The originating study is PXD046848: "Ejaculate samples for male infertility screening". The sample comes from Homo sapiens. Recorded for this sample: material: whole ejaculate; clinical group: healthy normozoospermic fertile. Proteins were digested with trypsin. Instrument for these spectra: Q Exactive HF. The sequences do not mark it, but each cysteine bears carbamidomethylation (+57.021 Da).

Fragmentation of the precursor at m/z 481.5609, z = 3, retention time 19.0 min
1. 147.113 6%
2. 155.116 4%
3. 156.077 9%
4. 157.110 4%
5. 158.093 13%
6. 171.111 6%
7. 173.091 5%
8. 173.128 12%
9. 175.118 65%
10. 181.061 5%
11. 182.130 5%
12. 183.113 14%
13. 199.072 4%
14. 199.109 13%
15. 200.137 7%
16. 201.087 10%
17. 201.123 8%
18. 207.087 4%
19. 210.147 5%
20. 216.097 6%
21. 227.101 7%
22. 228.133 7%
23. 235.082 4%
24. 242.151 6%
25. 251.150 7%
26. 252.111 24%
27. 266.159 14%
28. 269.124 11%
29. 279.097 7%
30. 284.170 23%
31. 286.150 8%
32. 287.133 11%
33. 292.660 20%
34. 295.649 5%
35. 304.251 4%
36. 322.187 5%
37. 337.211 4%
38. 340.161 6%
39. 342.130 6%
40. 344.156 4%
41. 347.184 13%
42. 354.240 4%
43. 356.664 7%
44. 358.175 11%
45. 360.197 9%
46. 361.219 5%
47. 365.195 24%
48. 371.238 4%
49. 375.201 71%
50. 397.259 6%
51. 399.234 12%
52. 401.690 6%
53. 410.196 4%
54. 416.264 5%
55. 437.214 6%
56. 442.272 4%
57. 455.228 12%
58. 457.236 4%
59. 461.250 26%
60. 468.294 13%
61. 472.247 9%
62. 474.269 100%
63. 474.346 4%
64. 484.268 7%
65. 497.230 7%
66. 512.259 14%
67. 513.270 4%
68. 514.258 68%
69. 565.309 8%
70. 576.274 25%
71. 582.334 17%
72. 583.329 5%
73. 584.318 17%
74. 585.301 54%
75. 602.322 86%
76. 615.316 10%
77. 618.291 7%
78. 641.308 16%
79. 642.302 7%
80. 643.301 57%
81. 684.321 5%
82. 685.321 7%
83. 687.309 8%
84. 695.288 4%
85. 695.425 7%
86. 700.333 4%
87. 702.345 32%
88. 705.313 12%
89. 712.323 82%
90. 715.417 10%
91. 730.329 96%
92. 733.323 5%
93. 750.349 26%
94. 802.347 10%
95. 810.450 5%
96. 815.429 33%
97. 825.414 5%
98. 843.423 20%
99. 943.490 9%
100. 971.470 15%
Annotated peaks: y1 +R 175.118; y3 +GQ 360.197; y4 +T 461.250; y5 +D 576.274; y6 +E 705.313; y7²⁺ +P 401.690; b2 +HN 252.111; b3 +L 365.195; b4 +F 512.259; b5 +E 641.308; y1-H2O 157.110; y1-NH3 158.093; y2-NH3 286.150; y6-H2O 687.309; y6-H2O²⁺ 344.156; b2-NH3 235.082; b3-H2O 347.184; a4 484.268
Proposed peptides:
1) HNLFEPEDTGQR - 99%
Mods: none; Monoisotopic mass: 1441.6586 Da; Mass error: +1.6 ppm; Bonds covered: 9 of 11; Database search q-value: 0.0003; From protein: Kallikrein-2 (KLK2, P20151); Protein positions: 78-89; Taxon: Homo sapiens; Measured neutral mass: 1441.661 Da; Order taken from the database: H1-N2, G10-Q11
Probably co-isolated: KSQQYDLNALHK [z=3] - y1 147.113; y2 284.170; y3 397.259; y4 468.294; y5 582.334; y6 695.425; b6 750.349; y7 810.450